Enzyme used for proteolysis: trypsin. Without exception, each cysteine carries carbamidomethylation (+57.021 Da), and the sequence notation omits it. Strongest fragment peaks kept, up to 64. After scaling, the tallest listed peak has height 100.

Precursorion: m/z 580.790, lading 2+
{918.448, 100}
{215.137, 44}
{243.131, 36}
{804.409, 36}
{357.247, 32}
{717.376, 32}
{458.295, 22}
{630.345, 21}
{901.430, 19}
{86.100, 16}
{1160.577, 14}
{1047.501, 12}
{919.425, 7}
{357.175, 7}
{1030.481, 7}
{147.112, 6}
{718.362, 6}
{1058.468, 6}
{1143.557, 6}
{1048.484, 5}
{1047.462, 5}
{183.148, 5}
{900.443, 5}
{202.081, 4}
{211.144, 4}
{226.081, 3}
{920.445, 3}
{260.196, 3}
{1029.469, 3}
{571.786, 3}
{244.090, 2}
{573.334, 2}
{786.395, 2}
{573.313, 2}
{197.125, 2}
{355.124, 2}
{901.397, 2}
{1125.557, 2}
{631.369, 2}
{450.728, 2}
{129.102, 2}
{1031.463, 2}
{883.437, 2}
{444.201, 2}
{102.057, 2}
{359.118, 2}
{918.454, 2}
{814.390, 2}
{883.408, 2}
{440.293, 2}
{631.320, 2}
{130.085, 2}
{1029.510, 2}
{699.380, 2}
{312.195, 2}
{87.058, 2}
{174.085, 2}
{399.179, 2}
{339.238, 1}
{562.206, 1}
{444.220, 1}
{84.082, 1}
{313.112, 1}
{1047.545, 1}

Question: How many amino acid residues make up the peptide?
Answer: 11 residues long.

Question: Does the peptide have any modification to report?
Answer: Modifications to report: none.

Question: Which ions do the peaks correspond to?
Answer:
  147.112 y1
  260.196 y2
  357.247 y3
  458.295 y4
  573.334 y5
  630.345 y6
  717.376 y7
  804.409 y8
  918.454 y9
  1047.501 y10
  243.131 b2
  357.175 b3
  444.201 b4
  901.397 b9
  129.102 y1-H2O
  130.085 y1-NH3
  339.238 y3-H2O
  440.293 y4-H2O
  699.380 y7-H2O
  786.395 y8-H2O
  900.443 y9-H2O
  901.430 y9-NH3
  450.728 y9-H2O(2+)
  1029.469 y10-H2O
  1030.481 y10-NH3
  215.137 a2
  571.786 prec-H2O(2+)
  1160.577 prec
  174.085 int NS-CO
  183.148 int PI-CO
  202.081 int NS
  211.144 int PI
  226.081 int EN-H2O
  244.090 int EN

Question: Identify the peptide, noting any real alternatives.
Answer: LENSSGDTPIK - 0.99

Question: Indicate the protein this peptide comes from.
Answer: Fructose-1,6-bisphosphatase class 1 (fbp, O25936, Helicobacter pylori), residues 43 to 53.

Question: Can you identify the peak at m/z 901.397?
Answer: You are looking at b9 at m/z 901.397, which corresponds to the first 9 residues (LENSSGDTP), charge 1+.

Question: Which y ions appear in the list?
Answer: y1, y2, y3, y4, y5, y6, y7, y8, y9 and y10.